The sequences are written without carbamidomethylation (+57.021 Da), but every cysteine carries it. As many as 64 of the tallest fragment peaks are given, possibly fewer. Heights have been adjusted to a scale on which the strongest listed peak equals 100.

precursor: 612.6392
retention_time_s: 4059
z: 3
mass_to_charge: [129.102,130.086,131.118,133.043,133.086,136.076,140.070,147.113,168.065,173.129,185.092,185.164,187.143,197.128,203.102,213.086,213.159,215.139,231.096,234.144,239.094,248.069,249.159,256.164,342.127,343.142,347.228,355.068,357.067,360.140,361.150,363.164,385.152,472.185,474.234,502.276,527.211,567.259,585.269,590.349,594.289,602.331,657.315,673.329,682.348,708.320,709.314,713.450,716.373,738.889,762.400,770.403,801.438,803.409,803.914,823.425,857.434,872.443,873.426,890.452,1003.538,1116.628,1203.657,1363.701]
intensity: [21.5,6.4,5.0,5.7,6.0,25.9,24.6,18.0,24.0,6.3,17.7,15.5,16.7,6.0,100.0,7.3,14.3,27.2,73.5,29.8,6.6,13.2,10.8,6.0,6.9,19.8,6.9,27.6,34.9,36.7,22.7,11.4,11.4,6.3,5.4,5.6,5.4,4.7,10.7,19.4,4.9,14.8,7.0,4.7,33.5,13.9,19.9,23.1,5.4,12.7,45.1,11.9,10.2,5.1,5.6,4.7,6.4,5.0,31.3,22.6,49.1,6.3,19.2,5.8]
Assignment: TEEICSILQGDKDISK, probability 0.99
Modifications: only the fixed ones
Calculated monoisotopic mass: 1834.8982 Da
Share of listed intensity explained: 60%
Backbone bonds with an ion: 12 of 15
Species: Saccharomyces cerevisiae
Observed mass: 1834.896 Da
Stretches of unproven order: T1-E2, G10-D11, K12-D13
Fragment matches: 129.102 (y1-H2O) | 130.086 (y1-NH3) | 133.043 (C(cam) immonium) | 147.113 (y1) | 203.102 (a2) | 213.086 (b2-H2O) | 231.096 (b2) | 234.144 (y2) | 248.069 (int(CS)) | 342.127 (b3-H2O) | 343.142 (int(ICS-H2O)) | 347.228 (y3) | 360.140 (b3) | 361.150 (int(ICS)) | 474.234 (int(ICSI)) | 502.276 (y9++) | 590.349 (y5) | 602.331 (y11++) | 682.348 (y12++) | 738.889 (y13++) | 762.400 (y7) | 803.409 (y14++) | 803.914 (y14++ 13C) | 872.443 (y8-H2O) | 873.426 (y8-NH3) | 890.452 (y8) | 1003.538 (y9) | 1116.628 (y10) | 1203.657 (y11) | 1363.701 (y12)

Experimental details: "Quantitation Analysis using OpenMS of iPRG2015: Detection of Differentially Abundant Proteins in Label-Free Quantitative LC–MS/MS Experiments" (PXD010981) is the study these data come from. Taxon: Saccharomyces cerevisiae. Benchmark study testing how statistical analysis affects the detection of differentially abundant proteins in label-free LC-MS/MS. Four samples with a constant yeast tryptic digest background were spiked with six proteins at different known amounts, and each sample was analysed in three acquisitions. This project holds the OpenMS analysis exported to mzTab. Sample details: strain: S288c (ATCC 204508); material: tryptic digest of whole cells with spiked-in protein digests; spike-in mixture: sample 1. Enzymatic digestion was performed using trypsin. Instrument = Q Exactive; fragmentation = HCD.